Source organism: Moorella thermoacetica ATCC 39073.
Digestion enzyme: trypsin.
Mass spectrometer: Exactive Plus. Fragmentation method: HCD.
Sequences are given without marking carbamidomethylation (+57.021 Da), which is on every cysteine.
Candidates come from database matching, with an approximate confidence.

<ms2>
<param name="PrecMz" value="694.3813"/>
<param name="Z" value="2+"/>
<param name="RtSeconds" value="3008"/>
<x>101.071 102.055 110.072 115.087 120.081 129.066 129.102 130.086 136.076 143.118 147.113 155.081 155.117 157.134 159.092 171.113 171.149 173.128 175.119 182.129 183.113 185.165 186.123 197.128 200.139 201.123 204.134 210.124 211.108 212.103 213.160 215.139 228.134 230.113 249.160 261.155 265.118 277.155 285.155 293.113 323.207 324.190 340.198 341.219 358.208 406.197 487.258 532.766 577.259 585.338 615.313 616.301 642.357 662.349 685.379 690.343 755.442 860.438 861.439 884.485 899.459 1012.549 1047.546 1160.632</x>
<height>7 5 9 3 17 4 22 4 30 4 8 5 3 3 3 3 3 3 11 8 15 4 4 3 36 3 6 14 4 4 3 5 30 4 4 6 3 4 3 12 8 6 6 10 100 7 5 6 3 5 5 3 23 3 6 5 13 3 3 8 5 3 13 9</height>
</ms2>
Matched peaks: 147.113 -> y_1 +K | 204.134 -> y_2 +G | 261.155 -> y_3 +G | 358.208 -> y_4 +P | 585.338 -> y_7 +GGI | 642.357 -> y_8 +G | 755.442 -> y_9 +I | 884.485 -> y_10 +E | 1047.546 -> y_11 +Y | 1160.632 -> y_12 +I | 228.134 -> b_2 +QV | 341.219 -> b_3 +I | 129.102 -> y_1-H2O | 130.086 -> y_1-NH3 | 186.123 -> y_2-H2O | 340.198 -> y_4-H2O | 210.124 -> b_2-H2O | 211.108 -> b_2-NH3 | 323.207 -> b_3-H2O | 324.190 -> b_3-NH3 | 487.258 -> b_4-NH3 | 615.313 -> b_5-H2O | 616.301 -> b_5-NH3 | 899.459 -> b_9-H2O | 1012.549 -> b_10-H2O | 101.071 -> a_1 | 200.139 -> a_2 | 685.379 -> parent-H2O++ | 143.118 -> int(IG-CO) | 155.081 -> int(PG) | 171.113 -> int(IG) | 185.165 -> int(VI-CO) | 212.103 -> int(PGG) | 213.160 -> int(VI) | 249.160 -> int(IY-CO) | 265.118 -> int(YE-CO) | 277.155 -> int(IY) | 285.155 -> int(IGGG) | 293.113 -> int(YE) | 406.197 -> int(IYE) | 102.055 -> immonium E | 136.076 -> immonium Y
Best match: QVIYEIGGGIPGGK
Confidence: 99%
PTMs: none; Formula: C63H102N16O19; Theoretical neutral mass: 1386.7507 Da; Intensity explained: 80%; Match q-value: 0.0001; Order not fixed by the main ion series: Q1-V2, G8-I10